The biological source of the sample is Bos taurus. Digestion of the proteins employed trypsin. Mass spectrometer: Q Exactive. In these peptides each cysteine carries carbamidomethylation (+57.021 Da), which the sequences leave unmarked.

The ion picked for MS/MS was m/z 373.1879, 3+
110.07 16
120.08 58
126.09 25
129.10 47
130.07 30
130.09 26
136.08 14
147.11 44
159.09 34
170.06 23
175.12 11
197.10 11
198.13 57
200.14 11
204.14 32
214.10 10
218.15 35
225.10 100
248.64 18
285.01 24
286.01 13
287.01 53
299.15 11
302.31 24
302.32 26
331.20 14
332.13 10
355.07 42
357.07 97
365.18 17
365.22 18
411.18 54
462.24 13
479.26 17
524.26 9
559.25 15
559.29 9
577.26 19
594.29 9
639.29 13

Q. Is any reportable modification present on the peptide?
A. No modifications to list.

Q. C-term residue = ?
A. It is lysine (K).

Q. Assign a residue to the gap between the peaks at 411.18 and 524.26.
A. Observed difference: 113.08. Matching residue: leucine or isoleucine (L/I). Residue mass: 113.08.

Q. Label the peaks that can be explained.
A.
- immonium H, 110.07
- immonium F, 120.08
- y1-H2O, 129.10
- y1-NH3, 130.09
- y1, 147.11
- immonium W, 159.09
- a2, 197.10
- y2-H2O, 200.14
- y2, 218.15
- b2, 225.10
- y3, 365.22
- b3, 411.18
- y4-NH3, 462.24
- y4, 479.26
- b4, 524.26
- y5-NH3, 577.26
- y5, 594.29
- b5, 639.29

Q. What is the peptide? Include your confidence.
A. SHWLDNFAK
Probability: 0.99

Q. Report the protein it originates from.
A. Mitochondrial adenyl nucleotide antiporter SLC25A24 (SLC25A24, A5PJZ1), residues 370 to 378.

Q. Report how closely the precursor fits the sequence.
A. Error in ppm: +5.9 (calculated m/z 373.1857).